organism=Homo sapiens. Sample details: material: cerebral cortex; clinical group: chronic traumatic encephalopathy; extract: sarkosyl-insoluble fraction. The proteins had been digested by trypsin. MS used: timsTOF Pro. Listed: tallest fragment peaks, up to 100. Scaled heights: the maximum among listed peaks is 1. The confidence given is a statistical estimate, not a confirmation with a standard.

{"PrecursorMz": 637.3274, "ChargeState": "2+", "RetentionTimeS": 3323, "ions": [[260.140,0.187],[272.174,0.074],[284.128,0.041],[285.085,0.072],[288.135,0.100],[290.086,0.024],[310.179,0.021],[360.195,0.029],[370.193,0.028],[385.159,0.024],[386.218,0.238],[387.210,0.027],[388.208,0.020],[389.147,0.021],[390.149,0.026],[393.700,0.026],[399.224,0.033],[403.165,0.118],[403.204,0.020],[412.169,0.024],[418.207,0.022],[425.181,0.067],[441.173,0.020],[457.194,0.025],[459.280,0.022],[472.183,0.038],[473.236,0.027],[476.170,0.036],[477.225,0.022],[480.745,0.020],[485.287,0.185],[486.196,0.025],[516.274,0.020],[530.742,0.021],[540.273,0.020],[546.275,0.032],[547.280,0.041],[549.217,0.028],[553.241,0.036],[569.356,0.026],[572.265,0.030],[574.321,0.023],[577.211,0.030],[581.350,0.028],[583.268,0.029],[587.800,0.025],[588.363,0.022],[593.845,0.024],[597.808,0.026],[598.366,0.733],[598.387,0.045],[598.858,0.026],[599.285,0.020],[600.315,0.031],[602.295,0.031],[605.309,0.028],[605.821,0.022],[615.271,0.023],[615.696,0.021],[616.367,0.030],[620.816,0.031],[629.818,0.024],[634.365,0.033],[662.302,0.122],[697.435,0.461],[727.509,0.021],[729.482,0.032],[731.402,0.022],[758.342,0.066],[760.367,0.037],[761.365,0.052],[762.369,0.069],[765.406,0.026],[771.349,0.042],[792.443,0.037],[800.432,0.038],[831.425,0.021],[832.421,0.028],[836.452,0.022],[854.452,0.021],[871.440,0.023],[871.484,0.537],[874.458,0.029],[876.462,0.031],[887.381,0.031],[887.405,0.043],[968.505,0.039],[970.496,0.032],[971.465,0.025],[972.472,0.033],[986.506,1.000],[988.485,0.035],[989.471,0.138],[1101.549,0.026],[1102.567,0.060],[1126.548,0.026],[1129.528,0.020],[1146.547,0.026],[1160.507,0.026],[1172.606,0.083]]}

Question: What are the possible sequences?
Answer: TWDC[Propionamide]VLVNPR - firm

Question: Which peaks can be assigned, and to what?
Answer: 260.140 [a2+] | 272.174 [y2+] | 288.135 [b2+] | 385.159 [b3-H2O+] | 386.218 [y3+] | 387.210 [int. C[Propionamide]VL] | 403.165 [b3+] | 485.287 [y4+] | 549.217 [a4+] | 577.211 [b4+] | 581.350 [y5-NH3+] | 598.366 [y5+] | 697.435 [y6+] | 771.349 [b6-H2O+] | 854.452 [y7-NH3+] | 871.484 [y7+] | 968.505 [y8-H2O+] | 986.506 [y8+] | 1172.606 [y9+]

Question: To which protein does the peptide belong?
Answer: 85/88 kDa calcium-independent phospholipase A2 (PLA2G6, O60733), residues 54 to 63.

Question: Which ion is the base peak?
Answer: The peak at m/z 986.506 is the ion y8+, which here means the last 8 residues (DCVLVNPR), charge 1+.

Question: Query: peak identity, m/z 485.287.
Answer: The peak at m/z 485.287 belongs to y4+, i.e. the last 4 residues (VNPR), charge 1+.

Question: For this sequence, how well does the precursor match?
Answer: The calculated m/z is 637.3215, so the error is +9.2 ppm.